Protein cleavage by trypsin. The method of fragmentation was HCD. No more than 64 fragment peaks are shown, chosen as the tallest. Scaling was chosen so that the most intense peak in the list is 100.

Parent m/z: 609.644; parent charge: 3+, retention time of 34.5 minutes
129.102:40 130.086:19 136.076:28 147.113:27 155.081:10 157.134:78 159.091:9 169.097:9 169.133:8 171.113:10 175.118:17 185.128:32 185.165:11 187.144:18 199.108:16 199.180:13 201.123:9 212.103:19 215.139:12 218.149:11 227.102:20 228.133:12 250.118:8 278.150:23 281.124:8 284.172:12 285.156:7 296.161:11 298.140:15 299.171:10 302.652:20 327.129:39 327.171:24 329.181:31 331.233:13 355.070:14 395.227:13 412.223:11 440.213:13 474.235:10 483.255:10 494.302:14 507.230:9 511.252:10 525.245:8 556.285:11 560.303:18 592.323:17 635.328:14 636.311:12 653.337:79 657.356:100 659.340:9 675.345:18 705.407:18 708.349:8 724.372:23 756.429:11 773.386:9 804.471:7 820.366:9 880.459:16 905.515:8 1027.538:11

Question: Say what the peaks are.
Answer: [(157.134, "a2+"), (129.102, "y1-H2O+"), (185.128, "b2+"), (147.113, "y1+"), (327.171, "y6++"), (724.372, "y7+"), (130.086, "y1-NH3+"), (880.459, "y9+"), (298.140, "int. PEA"), (635.328, "y6-H2O+"), (284.172, "y2+"), (228.133, "int. GVA"), (1027.538, "y10+"), (556.285, "y5+"), (412.223, "y8++"), (299.171, "b3+"), (507.230, "int. PGTNH")]

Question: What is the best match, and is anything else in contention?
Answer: AINPEAGFFGVAPGTNHK, firm